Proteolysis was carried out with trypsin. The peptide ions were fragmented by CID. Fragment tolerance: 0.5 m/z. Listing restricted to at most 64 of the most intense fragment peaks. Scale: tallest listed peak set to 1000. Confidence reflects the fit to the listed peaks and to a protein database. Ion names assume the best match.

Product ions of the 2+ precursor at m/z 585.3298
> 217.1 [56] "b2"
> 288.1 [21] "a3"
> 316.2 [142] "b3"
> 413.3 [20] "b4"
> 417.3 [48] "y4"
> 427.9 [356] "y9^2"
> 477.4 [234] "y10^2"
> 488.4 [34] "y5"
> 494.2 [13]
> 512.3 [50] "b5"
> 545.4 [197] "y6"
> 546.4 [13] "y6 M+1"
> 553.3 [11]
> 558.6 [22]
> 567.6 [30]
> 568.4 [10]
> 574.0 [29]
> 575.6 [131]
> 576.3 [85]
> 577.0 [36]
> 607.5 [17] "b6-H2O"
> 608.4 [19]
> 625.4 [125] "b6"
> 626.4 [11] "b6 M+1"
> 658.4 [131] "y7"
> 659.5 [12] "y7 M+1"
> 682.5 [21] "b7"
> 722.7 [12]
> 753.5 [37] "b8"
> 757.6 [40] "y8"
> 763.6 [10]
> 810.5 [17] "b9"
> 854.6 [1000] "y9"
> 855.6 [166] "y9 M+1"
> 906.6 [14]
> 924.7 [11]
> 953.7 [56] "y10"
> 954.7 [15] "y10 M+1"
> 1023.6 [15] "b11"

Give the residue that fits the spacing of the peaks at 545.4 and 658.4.
The interval measures 113.0 and matches leucine or isoleucine (L/I), residue mass 113.1.

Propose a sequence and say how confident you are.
{"TDVPVIGAGNVK": "99%"}